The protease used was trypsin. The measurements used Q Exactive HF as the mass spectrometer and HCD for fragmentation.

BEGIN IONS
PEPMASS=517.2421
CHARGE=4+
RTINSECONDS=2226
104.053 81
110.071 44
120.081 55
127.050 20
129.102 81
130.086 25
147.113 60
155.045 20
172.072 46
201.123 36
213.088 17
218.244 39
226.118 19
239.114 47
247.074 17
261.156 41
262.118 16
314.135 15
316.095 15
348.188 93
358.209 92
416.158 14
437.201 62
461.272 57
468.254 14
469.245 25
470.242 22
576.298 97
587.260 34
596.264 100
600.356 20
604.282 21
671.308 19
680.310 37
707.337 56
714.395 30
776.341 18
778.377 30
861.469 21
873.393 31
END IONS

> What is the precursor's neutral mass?
A neutral mass of 2064.939 Da follows from (m/z − 1.00728) × 4.

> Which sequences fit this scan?
HTHIDKPDCSGPAMDISNK - confident, 99%

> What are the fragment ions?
{"M immonium": 104.053, "H immonium": 110.071, "y1-18": 129.102, "y1-17": 130.086, "y1": 147.113, "internal IS": 201.123, "internal PD": 213.088, "internal GPA": 226.118, "b2": 239.114, "internal MD": 247.074, "y2": 261.156, "internal PDC": 316.095, "y3": 348.188, "y4": 461.272, "y5": 576.298, "b11-18(2+)": 587.260, "b11(2+)": 596.264, "b5": 604.282, "b13-18(2+)": 671.308, "b13(2+)": 680.310, "y6": 707.337, "y7": 778.377}

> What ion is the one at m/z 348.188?
You are looking at y3 at m/z 348.188, which corresponds to the last 3 residues (SNK), charge 1+.

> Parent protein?
Transmembrane 9 superfamily member 2 (Tm9sf2, P58021), residues 241 to 259.